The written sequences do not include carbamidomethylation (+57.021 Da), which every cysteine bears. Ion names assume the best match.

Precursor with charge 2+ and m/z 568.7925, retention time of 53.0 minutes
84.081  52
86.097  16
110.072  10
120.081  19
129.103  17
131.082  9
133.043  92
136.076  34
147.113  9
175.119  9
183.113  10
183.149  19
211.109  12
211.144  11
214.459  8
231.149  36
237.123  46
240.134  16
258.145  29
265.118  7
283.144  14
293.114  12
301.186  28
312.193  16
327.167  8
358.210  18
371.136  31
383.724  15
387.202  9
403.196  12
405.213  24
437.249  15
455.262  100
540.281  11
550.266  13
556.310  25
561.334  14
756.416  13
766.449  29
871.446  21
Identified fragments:
y1	147.113
y3	301.186
y4	358.210
y5	455.262
y6	556.310
y8	766.449
y8++	383.724
b2	211.109
b3	371.136
y1-H2O	129.103
a2	183.113
internal PLT	312.193
immonium K-NH3	84.081
immonium L/I	86.097
immonium C(cam)	133.043
Rank 1: (-17.03)-QVCPLTPGPGK - 99%
Calculated monoisotopic mass: 1135.5696 Da
Error: +0.8 ppm
Matched intensity: 53%
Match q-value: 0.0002
Observed mass: 1135.570 Da

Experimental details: Species in the dataset: Bos taurus and Mus musculus. Digest: trypsin. MS/MS on Q Exactive HF, fragmentation by HCD.